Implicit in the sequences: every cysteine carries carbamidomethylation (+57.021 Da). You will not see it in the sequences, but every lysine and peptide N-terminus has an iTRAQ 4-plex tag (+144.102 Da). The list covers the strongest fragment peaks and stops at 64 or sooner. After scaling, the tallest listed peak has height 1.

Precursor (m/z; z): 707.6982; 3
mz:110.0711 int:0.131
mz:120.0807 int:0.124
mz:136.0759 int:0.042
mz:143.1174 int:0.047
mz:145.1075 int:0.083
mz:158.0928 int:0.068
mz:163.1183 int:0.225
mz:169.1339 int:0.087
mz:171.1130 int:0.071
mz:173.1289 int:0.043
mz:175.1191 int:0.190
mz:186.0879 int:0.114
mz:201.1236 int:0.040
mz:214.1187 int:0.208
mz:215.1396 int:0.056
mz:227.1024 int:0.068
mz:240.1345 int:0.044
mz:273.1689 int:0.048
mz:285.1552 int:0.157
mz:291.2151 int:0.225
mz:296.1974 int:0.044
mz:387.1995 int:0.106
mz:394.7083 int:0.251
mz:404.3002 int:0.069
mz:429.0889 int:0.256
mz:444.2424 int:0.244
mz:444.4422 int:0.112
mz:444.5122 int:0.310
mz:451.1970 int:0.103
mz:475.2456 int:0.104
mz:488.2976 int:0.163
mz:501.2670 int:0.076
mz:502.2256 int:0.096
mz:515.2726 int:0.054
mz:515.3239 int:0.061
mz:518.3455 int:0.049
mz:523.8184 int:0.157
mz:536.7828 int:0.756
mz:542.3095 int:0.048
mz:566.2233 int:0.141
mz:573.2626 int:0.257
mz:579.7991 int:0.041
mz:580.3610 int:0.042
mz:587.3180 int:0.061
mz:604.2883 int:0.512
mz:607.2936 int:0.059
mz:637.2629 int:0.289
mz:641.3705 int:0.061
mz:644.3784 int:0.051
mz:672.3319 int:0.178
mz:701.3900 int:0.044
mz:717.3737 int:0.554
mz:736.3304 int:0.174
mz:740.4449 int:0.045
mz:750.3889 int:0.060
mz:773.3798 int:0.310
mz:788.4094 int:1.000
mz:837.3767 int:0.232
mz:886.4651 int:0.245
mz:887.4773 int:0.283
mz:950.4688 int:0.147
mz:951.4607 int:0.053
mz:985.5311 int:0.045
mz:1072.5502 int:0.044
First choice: QMAEIAVNAVLTVADM[Oxidation]ER (prob. 99%)
PTMs: oxidation on M16
Calculated mass: 2120.0728 Da
Precursor mass error: +0.0 ppm
Matched intensity: 53%
Bond coverage: 14 of 17
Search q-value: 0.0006
Observed mass: 2120.073 Da
Peak labels:
ion	m/z
b6+	788.41
b5+	717.37
b4+	604.29
y7-CH4SO+	773.38
y5+	637.26
b7+	887.48
y5-CH4SO+	573.26
y8-CH4SO+	886.47
y7+	837.38
y1+	175.12
y6-CH4SO+	672.33
y6+	736.33
int AVN	285.16
y8+	950.47
y4+	566.22
y3-CH4SO+	387.20
b3+	475.25
y3+	451.20
y4-CH4SO+	502.23
y1-NH3+	158.09
b1+	273.17
y9-CH4SO+	985.53
b9+	1072.55

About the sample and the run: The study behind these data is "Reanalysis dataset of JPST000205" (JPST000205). The sample derives from Homo sapiens. Sample details: strain: HCT116; material: cells; health: colorectal cancer; itraq mix: metastatic clone (116, 117) vs non-metastatic parent clone (114, 115). Proteolysis: trypsin. Spectra from LTQ Orbitrap Velos.